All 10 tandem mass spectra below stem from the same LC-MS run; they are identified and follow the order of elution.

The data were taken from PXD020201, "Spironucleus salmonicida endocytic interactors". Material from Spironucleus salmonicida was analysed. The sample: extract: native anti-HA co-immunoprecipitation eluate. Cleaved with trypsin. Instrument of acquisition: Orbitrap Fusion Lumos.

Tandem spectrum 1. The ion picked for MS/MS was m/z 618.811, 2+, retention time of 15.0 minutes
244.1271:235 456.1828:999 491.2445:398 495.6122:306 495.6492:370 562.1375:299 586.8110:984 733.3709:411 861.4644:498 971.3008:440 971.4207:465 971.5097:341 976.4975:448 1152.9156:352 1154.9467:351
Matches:
1. M(+15.99)LDKLESQEK (prob. 0.90)
Modifications: oxidation on M1; Matched intensity: 40%; Bonds covered: 4 of 9; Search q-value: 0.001; Species: Spironucleus salmonicida; Neutral mass: 1235.607 Da
Peak labels: 491.2445 [y4+]; 586.8110 [precursor-CH4SO++]; 733.3709 [y6+]; 861.4644 [y7+]; 976.4975 [y8+]

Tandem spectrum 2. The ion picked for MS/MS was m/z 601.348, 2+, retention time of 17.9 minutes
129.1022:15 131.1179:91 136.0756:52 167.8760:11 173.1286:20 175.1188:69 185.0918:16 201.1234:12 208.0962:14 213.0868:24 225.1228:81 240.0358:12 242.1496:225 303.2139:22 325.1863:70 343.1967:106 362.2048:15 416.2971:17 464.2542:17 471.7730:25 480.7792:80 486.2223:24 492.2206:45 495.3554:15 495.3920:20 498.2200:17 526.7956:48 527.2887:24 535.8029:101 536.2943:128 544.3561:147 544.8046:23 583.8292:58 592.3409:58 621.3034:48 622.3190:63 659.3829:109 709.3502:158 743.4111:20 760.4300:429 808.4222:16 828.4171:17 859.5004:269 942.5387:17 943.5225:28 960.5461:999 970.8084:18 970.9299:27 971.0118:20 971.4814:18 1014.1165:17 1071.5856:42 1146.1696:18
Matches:
1. LQTVTDQLKR (prob. 0.99)
Modifications: none; Matched intensity: 77%; Bonds covered: 9 of 9; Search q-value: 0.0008; Species: Spironucleus salmonicida; Neutral mass: 1200.681 Da
Peak labels: 173.1286 [int(TV-CO)]; 175.1188 [y1+]; 201.1234 [int(TV)]; 225.1228 [b2-NH3+]; 242.1496 [b2+]; 303.2139 [y2+]; 325.1863 [b3-H2O+]; 343.1967 [b3+]; 416.2971 [y3+]; 471.7730 [y8-H2O++]; 480.7792 [y8++]; 535.8029 [y9-H2O++]; 536.2943 [y9-NH3++]; 544.3561 [y4+]; 544.8046 [y9++]; 592.3409 [precursor-H2O++]; 659.3829 [y5+]; 743.4111 [y6-NH3+]; 760.4300 [y6+]; 859.5004 [y7+]; 942.5387 [y8-H2O+]; 943.5225 [y8-NH3+]; 960.5461 [y8+]; 1071.5856 [y9-NH3+]

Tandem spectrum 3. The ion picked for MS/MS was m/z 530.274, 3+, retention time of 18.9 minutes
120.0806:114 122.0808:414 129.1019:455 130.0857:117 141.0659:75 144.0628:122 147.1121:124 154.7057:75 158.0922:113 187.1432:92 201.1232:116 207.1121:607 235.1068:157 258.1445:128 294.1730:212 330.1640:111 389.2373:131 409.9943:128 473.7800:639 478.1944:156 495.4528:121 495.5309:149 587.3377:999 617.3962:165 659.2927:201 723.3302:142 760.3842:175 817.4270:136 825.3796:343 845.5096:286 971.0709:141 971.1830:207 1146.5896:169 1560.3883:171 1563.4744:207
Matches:
1. NAEKSEITEPTLEK (prob. 0.90)
Modifications: none; Matched intensity: 38%; Bonds covered: 6 of 13; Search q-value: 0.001; Species: Spironucleus salmonicida; Neutral mass: 1587.800 Da
Peak labels: 129.1019 [y1-H2O+]; 130.0857 [y1-NH3+]; 147.1121 [y1+]; 158.0922 [a2+]; 258.1445 [y2-H2O+]; 294.1730 [y5++]; 330.1640 [int(SEI)]; 389.2373 [y3+]; 587.3377 [y5+]; 659.2927 [b6+]; 817.4270 [y7+]; 1146.5896 [y10+]

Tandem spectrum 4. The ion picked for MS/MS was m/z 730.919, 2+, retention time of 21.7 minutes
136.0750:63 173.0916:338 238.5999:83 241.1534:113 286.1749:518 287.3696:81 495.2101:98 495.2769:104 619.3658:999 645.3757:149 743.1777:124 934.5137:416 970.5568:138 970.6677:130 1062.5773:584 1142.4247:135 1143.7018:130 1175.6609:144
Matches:
1. TALIQSLQTEKTK (prob. 0.90)
Modifications: none; Matched intensity: 46%; Bonds covered: 4 of 12; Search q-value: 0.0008; Species: Spironucleus salmonicida; Neutral mass: 1459.823 Da
Peak labels: 173.0916 [b2+]; 286.1749 [b3+]; 934.5137 [y8+]; 1062.5773 [y9+]; 1175.6609 [y10+]

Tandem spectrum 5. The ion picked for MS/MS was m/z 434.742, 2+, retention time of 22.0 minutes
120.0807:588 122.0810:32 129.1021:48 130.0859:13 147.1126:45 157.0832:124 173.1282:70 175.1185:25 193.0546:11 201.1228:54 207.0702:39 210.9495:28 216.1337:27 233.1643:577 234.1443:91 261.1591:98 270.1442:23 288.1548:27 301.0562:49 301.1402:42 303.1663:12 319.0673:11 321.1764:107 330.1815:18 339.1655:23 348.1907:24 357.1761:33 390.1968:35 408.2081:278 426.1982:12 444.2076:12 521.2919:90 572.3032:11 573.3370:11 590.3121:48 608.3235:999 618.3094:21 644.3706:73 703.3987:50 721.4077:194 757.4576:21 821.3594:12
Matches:
1. FLSISSSK (prob. 0.99)
Modifications: none; Matched intensity: 86%; Bonds covered: 7 of 7; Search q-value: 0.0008; Species: Spironucleus salmonicida; Neutral mass: 867.469 Da
Peak labels: 120.0807 [imm. F]; 129.1021 [y1-H2O+]; 130.0859 [y1-NH3+]; 147.1126 [y1+]; 173.1282 [int(LS-CO)]; 201.1228 [int(LS)]; 216.1337 [y2-H2O+]; 233.1643 [a2+]; 234.1443 [y2+]; 261.1591 [b2+]; 270.1442 [int(SIS-H2O)]; 288.1548 [int(SIS)]; 303.1663 [y3-H2O+]; 321.1764 [y3+]; 330.1815 [b3-H2O+]; 348.1907 [b3+]; 390.1968 [y4-H2O+]; 408.2081 [y4+]; 521.2919 [y5+]; 590.3121 [y6-H2O+]; 608.3235 [y6+]; 703.3987 [y7-H2O+]; 721.4077 [y7+]

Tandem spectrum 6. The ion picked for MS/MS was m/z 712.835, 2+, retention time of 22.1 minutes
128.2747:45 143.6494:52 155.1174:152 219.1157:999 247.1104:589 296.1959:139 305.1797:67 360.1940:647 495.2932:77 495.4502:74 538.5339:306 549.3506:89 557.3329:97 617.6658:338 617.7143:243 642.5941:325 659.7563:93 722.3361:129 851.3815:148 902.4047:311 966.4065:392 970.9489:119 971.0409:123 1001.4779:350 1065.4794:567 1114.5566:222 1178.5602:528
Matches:
1. M(+15.99)VIVDEADEM(+15.99)LK (prob. 0.90)
Modifications: oxidation on M1 and oxidation on M10; Matched intensity: 70%; Bonds covered: 5 of 11; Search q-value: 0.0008; Species: Spironucleus salmonicida; Neutral mass: 1423.655 Da
Peak labels: 219.1157 [a2+]; 247.1104 [b2+]; 296.1959 [b3-CH4SO+]; 360.1940 [b3+]; 722.3361 [y6+]; 851.3815 [y7+]; 902.4047 [y8-CH4SO+]; 966.4065 [y8+]; 1001.4779 [y9-CH4SO+]; 1065.4794 [y9+]; 1114.5566 [y10-CH4SO+]; 1178.5602 [y10+]

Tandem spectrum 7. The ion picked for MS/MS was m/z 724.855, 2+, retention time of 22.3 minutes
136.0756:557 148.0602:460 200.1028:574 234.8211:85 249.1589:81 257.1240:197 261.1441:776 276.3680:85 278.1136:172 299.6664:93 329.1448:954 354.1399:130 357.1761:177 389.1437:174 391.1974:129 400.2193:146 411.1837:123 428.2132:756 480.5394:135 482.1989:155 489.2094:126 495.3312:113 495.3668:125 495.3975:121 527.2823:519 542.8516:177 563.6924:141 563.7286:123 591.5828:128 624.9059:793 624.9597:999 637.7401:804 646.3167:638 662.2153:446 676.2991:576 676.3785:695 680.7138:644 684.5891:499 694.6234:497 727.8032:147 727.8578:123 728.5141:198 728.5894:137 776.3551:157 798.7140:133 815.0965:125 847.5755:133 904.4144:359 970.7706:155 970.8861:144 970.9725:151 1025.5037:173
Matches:
1. AQEVVQQQGGYLE (prob. 0.99)
Modifications: none; Matched intensity: 37%; Bonds covered: 7 of 12; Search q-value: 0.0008; Species: Spironucleus salmonicida; Neutral mass: 1447.695 Da
Peak labels: 136.0756 [imm. Y]; 148.0602 [y1+]; 200.1028 [b2+]; 261.1441 [y2+]; 278.1136 [int(GGY)]; 329.1448 [b3+]; 357.1761 [int(QEV)]; 391.1974 [int(GGYL)]; 400.2193 [a4+]; 411.1837 [b4-NH3+]; 428.2132 [b4+]; 527.2823 [b5+]; 776.3551 [y7-H2O+]; 904.4144 [y8-H2O+]; 1025.5037 [b10+]

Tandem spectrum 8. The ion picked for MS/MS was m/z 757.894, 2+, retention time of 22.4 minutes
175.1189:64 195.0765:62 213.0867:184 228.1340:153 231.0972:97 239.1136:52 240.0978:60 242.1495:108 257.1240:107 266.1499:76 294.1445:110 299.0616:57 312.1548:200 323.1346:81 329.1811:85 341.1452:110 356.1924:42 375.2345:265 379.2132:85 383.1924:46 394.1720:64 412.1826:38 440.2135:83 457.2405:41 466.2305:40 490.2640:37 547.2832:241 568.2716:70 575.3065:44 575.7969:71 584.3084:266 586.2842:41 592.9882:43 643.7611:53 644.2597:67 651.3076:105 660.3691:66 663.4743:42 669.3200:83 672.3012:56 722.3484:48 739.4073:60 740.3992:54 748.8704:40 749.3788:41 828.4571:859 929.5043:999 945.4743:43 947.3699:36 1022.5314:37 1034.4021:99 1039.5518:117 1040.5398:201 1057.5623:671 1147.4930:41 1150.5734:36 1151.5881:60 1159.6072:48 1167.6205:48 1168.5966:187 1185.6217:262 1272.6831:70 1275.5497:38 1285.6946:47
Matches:
1. ETVQQTAPLGDSLR (prob. 0.99)
Modifications: none; Matched intensity: 74%; Bonds covered: 11 of 13; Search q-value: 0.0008; Species: Spironucleus salmonicida; Neutral mass: 1513.773 Da
Peak labels: 175.1189 [y1+]; 213.0867 [b2-H2O+]; 228.1340 [int(VQ)]; 231.0972 [b2+]; 257.1240 [int(QQ)]; 312.1548 [b3-H2O+]; 329.1811 [int(TVQ)]; 356.1924 [int(VQQ)]; 375.2345 [y3+]; 379.2132 [y7++]; 383.1924 [int(PLGD)]; 440.2135 [b4-H2O+]; 457.2405 [int(TVQQ)]; 490.2640 [y4+]; 547.2832 [y5+]; 568.2716 [b5-H2O+]; 584.3084 [y11-H2O++]; 586.2842 [b5+]; 660.3691 [y6+]; 669.3200 [b6-H2O+]; 739.4073 [y7-H2O+]; 740.3992 [y7-NH3+]; 749.3788 [precursor-NH3++]; 828.4571 [y8+]; 929.5043 [y9+]; 1039.5518 [y10-H2O+]; 1040.5398 [y10-NH3+]; 1057.5623 [y10+]; 1167.6205 [y11-H2O+]; 1168.5966 [y11-NH3+]; 1185.6217 [y11+]

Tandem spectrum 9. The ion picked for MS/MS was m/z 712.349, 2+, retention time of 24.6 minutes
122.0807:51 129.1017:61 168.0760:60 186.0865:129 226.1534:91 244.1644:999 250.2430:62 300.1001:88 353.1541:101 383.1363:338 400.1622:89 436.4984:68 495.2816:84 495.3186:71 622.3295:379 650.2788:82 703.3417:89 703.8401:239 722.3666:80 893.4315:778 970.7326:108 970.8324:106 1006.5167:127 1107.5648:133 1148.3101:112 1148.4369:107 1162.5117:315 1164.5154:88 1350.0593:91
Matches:
1. QGMTIGNSLYDPK (prob. 0.99)
Modifications: none; Matched intensity: 59%; Bonds covered: 6 of 12; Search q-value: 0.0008; Species: Spironucleus salmonicida; Neutral mass: 1422.683 Da
Peak labels: 129.1017 [y1-H2O+]; 168.0760 [b2-H2O+]; 186.0865 [b2+]; 226.1534 [y2-H2O+]; 244.1644 [y2+]; 300.1001 [b3-NH3+]; 400.1622 [b4-H2O+]; 703.3417 [precursor-H2O++]; 722.3666 [y6+]; 893.4315 [y8+]; 1006.5167 [y9+]; 1107.5648 [y10+]; 1162.5117 [b11-H2O+]

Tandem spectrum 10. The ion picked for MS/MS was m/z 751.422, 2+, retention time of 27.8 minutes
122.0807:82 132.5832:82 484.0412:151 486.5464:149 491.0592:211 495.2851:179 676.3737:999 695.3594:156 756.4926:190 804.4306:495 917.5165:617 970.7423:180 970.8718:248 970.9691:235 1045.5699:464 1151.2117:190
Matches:
1. LTELQLQPYIQR (prob. 0.90)
Modifications: none; Matched intensity: 56%; Bonds covered: 4 of 11; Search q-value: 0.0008; Neutral mass: 1500.829 Da
Peak labels: 676.3737 [y5+]; 804.4306 [y6+]; 917.5165 [y7+]; 1045.5699 [y8+]